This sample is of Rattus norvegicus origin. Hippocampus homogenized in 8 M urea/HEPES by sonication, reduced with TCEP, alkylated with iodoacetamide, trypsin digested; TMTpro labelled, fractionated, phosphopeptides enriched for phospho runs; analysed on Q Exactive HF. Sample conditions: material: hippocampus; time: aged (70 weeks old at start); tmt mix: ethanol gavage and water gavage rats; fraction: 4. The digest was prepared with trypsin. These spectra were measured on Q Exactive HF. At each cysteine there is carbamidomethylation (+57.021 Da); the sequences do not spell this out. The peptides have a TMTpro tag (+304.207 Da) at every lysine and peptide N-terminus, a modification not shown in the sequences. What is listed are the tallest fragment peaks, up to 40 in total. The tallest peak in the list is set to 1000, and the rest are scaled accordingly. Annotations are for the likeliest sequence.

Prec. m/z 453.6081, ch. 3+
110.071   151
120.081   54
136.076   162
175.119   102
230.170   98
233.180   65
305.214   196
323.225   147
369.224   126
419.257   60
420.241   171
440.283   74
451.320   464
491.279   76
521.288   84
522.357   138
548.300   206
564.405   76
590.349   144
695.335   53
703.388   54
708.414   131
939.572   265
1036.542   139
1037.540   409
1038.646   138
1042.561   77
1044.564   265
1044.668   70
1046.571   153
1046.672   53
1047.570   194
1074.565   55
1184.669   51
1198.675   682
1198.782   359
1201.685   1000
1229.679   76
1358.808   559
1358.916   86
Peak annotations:
175.119  y1
305.214  cleaved tag
369.224  y3
420.241  b1
521.288  b2
703.388  b4-H2O
708.414  y6-NH3
939.572  y8
1358.808  p
Best hit: DTLSLRPPR
Probability correct: 0.90
Molecular formula: C53[13C]7H104N16[15N]2O17 | Precursor error: +1.6 ppm | Intensity explained: 23% | Neutral mass: 1357.802 Da